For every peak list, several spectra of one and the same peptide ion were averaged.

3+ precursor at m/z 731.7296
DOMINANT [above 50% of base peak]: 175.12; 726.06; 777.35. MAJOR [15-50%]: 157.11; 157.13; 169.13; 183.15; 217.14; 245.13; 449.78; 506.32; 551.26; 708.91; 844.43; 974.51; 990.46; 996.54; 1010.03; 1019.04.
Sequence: RLHVPLIC[Carbamidomethyl]ITGRPESSMAR (fairly high, 90%)
Calculated mass: 2192.1670 Da
Share of listed intensity explained: 70%
Backbone bonds with an ion: 5 of 18
Species: Escherichia coli
Assignments: precursor-NH3+++ 726.06 | y1 175.12 | y7 777.35 | y15++ 844.43 | b4 506.32 | y5 551.26 | b12++ 708.91 | y18++ 1019.04 | b18++ 1010.03 | y1-H2O 157.11

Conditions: The sample was prepared from Escherichia coli. Fragmented using HCD.